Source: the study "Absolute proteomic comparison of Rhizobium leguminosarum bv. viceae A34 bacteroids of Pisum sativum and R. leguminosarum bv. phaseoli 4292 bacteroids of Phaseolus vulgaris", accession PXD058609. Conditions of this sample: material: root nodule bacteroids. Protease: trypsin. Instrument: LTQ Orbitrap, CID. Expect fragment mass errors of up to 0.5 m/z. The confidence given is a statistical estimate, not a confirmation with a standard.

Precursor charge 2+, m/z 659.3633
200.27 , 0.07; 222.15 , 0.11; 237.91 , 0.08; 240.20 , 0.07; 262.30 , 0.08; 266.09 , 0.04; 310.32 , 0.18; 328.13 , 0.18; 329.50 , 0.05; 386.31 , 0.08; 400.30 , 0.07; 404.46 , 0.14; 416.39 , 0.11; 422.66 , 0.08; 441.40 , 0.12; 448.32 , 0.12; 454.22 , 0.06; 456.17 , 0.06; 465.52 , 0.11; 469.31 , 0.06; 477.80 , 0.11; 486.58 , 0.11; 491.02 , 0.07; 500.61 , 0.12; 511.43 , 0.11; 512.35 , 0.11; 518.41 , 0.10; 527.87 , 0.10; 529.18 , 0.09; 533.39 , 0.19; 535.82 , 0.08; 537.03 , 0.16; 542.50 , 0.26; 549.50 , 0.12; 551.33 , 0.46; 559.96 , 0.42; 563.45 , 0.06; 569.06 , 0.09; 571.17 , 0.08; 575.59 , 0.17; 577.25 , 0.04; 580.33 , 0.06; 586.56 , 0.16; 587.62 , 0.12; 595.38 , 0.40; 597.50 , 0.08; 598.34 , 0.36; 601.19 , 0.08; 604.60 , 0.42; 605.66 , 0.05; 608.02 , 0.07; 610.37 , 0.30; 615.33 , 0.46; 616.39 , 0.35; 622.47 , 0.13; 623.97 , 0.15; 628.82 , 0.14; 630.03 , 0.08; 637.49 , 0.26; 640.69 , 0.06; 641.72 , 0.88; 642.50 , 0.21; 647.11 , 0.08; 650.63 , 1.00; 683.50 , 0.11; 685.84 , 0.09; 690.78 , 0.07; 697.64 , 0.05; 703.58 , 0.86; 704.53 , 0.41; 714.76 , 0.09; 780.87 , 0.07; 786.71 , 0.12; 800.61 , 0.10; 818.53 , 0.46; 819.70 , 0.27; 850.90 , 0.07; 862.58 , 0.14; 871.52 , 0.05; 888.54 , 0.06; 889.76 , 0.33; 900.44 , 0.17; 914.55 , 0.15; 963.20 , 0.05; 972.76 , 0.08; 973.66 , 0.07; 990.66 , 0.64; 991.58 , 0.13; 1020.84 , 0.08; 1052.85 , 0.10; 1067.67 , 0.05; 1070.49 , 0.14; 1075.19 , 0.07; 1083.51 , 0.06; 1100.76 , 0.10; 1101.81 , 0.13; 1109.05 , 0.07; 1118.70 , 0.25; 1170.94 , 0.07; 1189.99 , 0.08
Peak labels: 404.46 = y3 +RTK | 533.39 = y4 +E | 604.60 = y5 +A | 703.58 = y6 +V | 818.53 = y7 +D | 889.76 = y8 +A | 990.66 = y9 +T | 1118.70 = y10 +Q | 559.96 = y10++ | 623.97 = y11++ +K | 200.27 = b2 +AK | 328.13 = b3 +Q | 500.61 = b5 +TA | 615.33 = b6 +D | 914.55 = b9 +VAE | 1070.49 = b10 +R | 386.31 = y3-H2O | 871.52 = y8-H2O | 310.32 = b3-H2O | 597.50 = b6-H2O | 586.56 = b11++ or y5-H2O | 650.63 = precursor-H2O++ | 605.66 = y5 M+1 | 704.53 = y6 M+1 | 819.70 = y7 M+1 | 991.58 = y9 M+1
Candidate: AKQTADVAERTK
Match confidence: 0.99
Modified residues: none; Chemical formula: C54H96N18O20; Explained intensity: 44%; Protein match: DppA protein (dppA, Q9AE45); Species: Rhizobium leguminosarum; Measured neutral mass: 1316.712 Da; Residues the ladder does not order: T11-K12